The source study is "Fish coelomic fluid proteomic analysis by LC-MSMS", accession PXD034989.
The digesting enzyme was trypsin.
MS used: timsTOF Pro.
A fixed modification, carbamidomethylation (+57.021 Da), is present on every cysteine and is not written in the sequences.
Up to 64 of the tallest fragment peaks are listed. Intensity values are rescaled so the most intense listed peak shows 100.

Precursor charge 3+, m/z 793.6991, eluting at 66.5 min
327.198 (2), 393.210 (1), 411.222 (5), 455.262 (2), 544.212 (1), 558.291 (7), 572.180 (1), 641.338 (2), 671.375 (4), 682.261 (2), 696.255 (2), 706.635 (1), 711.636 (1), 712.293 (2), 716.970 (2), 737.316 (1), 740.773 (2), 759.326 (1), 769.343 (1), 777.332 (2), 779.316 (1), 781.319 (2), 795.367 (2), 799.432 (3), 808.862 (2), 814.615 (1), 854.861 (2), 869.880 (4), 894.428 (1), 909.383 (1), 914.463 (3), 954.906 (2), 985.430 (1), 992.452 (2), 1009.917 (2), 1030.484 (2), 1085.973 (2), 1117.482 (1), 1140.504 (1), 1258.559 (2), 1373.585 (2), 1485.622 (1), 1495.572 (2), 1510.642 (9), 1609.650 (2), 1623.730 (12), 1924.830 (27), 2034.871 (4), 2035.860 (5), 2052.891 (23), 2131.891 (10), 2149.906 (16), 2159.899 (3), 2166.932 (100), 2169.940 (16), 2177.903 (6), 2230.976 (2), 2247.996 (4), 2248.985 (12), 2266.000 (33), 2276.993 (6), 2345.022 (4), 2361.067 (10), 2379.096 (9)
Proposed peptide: IVNQWDLHDNDDDQLFYTK (very high, 99%)
Mods: none
Calculated monoisotopic mass: 2378.0815 Da
Precursor mass error: -2.5 ppm
Cleavages seen: 14 of 18
Assigned peaks: 327.198: b3, 393.210: y3-H2O, 411.222: y3, 455.262: b4, 544.212: NQWD internal, 558.291: y4, 641.338: b5, 671.375: y5, 799.432: y6, 854.861: b14++, 869.880: y14++, 914.463: y7, 1258.559: y10, 1373.585: y11, 1510.642: y12, 1623.730: y13, 1924.830: y15, 2034.871: y16-H2O, 2035.860: y16-NH3, 2052.891: y16, 2149.906: y17-NH3, 2166.932: y17, 2247.996: y18-H2O, 2248.985: y18-NH3, 2266.000: y18, 2379.096: prec